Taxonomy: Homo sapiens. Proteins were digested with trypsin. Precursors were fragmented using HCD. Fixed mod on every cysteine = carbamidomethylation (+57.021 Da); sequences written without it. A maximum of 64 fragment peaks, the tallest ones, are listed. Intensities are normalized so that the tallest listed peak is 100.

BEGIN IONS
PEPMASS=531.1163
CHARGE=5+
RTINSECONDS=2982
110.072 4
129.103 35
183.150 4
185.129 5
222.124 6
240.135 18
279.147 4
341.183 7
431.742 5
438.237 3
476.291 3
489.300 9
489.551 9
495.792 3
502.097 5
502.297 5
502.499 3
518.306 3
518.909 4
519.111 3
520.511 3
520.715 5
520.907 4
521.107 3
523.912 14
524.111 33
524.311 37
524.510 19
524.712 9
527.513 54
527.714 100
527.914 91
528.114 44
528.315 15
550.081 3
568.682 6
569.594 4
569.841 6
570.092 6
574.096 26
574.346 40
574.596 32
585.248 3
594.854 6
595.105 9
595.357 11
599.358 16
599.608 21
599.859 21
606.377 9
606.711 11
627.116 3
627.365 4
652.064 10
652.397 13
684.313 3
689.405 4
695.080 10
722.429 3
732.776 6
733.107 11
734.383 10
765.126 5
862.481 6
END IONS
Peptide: EKTPLEHIFRAILIKKTDRSQK
P(correct): 90%
Elemental formula: C119H203N35O33
Bond coverage: 10 of 21
Source protein: Raftlin (RFTN1, Q14699)
Position in protein: 93-114
Stretches of unproven order: E1-T3, F9-I14, T17-D18, R19-K22
Fragment annotation:
imm H: 110.072
y1-H2O: 129.103
b2-H2O: 240.135
b7^3+: 279.147
b3-H2O: 341.183
y7^2+: 431.742
b4-H2O: 438.237
y8^2+: 495.792
y4: 518.306
parent-H2O^5+: 527.513
parent-NH3^5+: 527.714
parent-NH3^5+ M+1: 527.914
parent-NH3^5+ M+2: 528.114
parent-NH3^5+ M+3: 528.315
y14^3+: 568.682
y15^3+: 606.377
y15^3+ M+1: 606.711
y16^3+: 652.064
y16^3+ M+1: 652.397
y17^3+: 695.080
y18^3+: 732.776
y18^3+ M+1: 733.107
y6: 734.383
y19^3+: 765.126
y7: 862.481